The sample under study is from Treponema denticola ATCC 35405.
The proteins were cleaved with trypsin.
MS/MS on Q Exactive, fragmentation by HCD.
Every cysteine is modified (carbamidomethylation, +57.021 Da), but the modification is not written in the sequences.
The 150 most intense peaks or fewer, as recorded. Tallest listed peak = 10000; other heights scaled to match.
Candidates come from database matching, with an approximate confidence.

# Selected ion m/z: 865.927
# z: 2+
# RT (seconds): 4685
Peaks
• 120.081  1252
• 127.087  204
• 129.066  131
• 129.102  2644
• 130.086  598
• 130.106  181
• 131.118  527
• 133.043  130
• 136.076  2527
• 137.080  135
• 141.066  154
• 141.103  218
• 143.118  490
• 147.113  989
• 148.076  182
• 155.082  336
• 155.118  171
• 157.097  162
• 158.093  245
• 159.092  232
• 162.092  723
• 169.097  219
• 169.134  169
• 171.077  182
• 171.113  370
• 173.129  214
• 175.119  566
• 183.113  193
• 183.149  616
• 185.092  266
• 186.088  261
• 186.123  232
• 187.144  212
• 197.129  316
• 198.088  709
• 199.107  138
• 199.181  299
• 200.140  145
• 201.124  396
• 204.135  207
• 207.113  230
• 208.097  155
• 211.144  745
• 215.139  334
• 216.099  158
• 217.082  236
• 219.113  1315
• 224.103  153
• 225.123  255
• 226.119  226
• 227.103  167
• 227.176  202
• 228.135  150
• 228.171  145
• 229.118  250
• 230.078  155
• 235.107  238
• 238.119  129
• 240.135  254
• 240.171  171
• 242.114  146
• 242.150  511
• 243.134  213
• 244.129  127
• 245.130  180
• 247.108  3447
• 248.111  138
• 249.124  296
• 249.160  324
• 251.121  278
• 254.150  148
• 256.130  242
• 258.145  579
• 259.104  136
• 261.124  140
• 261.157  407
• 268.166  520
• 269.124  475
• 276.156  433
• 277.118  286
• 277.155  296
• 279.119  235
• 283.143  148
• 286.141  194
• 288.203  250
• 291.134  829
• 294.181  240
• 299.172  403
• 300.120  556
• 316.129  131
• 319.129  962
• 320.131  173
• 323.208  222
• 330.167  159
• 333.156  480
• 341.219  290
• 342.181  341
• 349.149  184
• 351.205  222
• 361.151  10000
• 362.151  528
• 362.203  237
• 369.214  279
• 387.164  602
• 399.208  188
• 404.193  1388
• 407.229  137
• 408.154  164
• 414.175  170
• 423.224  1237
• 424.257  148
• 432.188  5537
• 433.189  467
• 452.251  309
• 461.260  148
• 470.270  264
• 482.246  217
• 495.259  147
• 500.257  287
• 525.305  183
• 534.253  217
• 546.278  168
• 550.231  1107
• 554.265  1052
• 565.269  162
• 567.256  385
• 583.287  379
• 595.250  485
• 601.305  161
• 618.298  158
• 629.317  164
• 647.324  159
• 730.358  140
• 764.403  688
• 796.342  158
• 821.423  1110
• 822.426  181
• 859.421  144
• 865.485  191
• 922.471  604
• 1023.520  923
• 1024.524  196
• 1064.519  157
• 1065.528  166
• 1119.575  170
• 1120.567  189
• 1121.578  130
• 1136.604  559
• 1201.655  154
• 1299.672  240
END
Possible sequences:
#1 [Delta:H(2)C(2)]-YGNAYITTGPLMFEK: high
Bonds covered: 12 of 14
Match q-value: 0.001
Protein match: Lipoprotein, putative (TDE_1072, Q73NT0)
Location: 718-732
Species: Treponema denticola
Residues the ladder does not order: Y1-G2, P10-L11
Marked peaks: b_3 361.151, b_4 432.188, b_2 247.108, y_1-H2O 129.102, Y immonium 136.076, a_4 404.193, a_2 219.113, F immonium 120.081, y_3 423.224, y_7 821.423, y_4 554.265, y_1 147.113, y_9 1023.520, internal PL 211.144, a_1 162.092, y_6 764.403, internal PL-CO 183.149, y_8 922.471, y_1-NH3 130.086, y_2-H2O 258.145, y_10 1136.604, b_3 isotope 362.151, internal GPL 268.166, b_5 595.250, a_3 333.156, b_4 isotope 433.189, y_2 276.156, a_5 567.256, internal GP 155.082, internal IT 215.139, internal YI-CO 249.160, internal IT-H2O 197.129, internal YI 277.155, internal FE-CO 249.124, internal FE 277.118, internal TGPL 369.214, internal MF-CO 251.121, internal NA 186.088, internal NA-CO 158.093, internal TGP 256.130, y_11 1299.672, internal AY 235.107, internal MF 279.119, internal AY-CO 207.113, internal IT-CO 187.144, internal GP-CO 127.087, y_9 isotope 1024.524, internal GPLM 399.208, internal NAY 349.149, y_1-H2O isotope 130.106, y_7 isotope 822.426, internal LM 245.130, y_10-NH3 1119.575, b_4-H2O 414.175, internal PLMFE 618.298, b_2 isotope 248.111, Y immonium isotope 137.080, internal TGP-H2O 238.119